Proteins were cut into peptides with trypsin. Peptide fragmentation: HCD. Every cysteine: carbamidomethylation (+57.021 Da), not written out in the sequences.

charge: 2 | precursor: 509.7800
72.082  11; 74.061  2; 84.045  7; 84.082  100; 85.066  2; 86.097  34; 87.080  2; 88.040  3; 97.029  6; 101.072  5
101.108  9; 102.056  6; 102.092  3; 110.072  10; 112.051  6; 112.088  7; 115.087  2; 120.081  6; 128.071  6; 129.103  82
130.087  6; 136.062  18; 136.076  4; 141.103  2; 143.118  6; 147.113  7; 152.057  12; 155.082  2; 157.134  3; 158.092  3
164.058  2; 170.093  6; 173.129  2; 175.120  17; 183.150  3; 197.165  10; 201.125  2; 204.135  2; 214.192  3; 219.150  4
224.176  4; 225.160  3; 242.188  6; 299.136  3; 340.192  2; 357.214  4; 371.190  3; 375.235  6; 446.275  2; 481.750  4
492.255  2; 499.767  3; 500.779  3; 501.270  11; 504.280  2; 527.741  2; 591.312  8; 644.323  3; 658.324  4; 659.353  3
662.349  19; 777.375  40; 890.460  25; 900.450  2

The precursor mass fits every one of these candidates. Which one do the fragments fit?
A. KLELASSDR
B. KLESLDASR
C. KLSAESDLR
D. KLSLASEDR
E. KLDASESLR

Pick E, KLDASESLR. A count of matched b and y ions gives 4 for A, 4 for B, 4 for C, 4 for D and 10 for E.

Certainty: 0.99
Labelled peaks: 84.045 -> imm E-H2O, 84.082 -> imm K-NH3, 86.097 -> imm L/I, 88.040 -> imm D, 101.108 -> a1, 102.056 -> imm E, 112.088 -> imm R-NH3, 158.092 -> y1-NH3, 175.120 -> y1, 214.192 -> a2, 224.176 -> b2-H2O, 225.160 -> b2-NH3, 242.188 -> b2, 340.192 -> b3-NH3, 357.214 -> b3, 375.235 -> y3, 500.779 -> p-H2O(2+), 501.270 -> p-NH3(2+), 504.280 -> y4, 591.312 -> y5, 644.323 -> b6, 662.349 -> y6, 777.375 -> y7, 890.460 -> y8